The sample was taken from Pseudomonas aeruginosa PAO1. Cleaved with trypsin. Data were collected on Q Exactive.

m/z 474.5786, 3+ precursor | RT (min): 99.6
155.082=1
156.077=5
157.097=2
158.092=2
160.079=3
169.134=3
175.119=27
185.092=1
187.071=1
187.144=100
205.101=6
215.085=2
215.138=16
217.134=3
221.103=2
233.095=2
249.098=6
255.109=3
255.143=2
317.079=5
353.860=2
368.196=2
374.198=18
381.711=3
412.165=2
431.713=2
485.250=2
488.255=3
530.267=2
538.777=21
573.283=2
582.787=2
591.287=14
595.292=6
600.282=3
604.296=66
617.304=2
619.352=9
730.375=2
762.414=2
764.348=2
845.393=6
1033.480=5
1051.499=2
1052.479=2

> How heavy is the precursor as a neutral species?
First m/z − 1.00728, then × 3: 1420.714 Da.

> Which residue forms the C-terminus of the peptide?
Arginine, R.

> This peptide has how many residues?
Length: 12 residues.

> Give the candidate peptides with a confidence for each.
TIMTLDRPGFDR
Match confidence: 99%

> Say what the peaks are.
187.144 a2 | 604.296 y10++ | 175.119 y1 | 538.777 y9++ | 374.198 y6++ | 215.138 b2 | 591.287 y5 | 845.393 y7-NH3 | 595.292 y10-H2O++ | 205.101 int. MT-CO | 488.255 y8++ | 215.085 int. MT-H2O | 431.713 y7++ | 530.267 y9-NH3++ | 233.095 int. MT | 158.092 y1-NH3 | 155.082 int. PG